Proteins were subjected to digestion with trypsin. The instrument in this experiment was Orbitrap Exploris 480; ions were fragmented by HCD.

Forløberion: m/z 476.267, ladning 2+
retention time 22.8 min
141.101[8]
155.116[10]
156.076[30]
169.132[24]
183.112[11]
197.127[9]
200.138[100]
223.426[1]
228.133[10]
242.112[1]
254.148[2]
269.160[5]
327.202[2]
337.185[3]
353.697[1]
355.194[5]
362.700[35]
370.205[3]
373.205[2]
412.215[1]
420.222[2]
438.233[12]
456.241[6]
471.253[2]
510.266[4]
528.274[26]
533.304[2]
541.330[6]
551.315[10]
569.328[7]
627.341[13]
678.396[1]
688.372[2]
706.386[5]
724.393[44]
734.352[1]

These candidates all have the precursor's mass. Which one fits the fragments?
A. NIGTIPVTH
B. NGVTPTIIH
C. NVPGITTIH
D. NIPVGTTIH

D
In terms of matched b and y ions, the counts are 4 for A, 2 for B, 4 for C and 9 for D.

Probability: 0.99
Assignments:
| m/z | ion |
|---|---|
| 156.08 | y1 |
| 169.13 | internal PV-CO |
| 197.13 | internal PV |
| 200.14 | a2 |
| 228.13 | b2 |
| 254.15 | internal PVG |
| 269.16 | y2 |
| 353.70 | y7-H2O++ |
| 355.19 | internal PVGT |
| 362.70 | y7++ |
| 370.21 | y3 |
| 373.21 | internal GTTI |
| 456.24 | internal PVGTT |
| 471.25 | y4 |
| 510.27 | y5-H2O |
| 528.27 | y5 |
| 569.33 | internal PVGTTI |
| 627.34 | y6 |
| 706.39 | y7-H2O |
| 724.39 | y7 |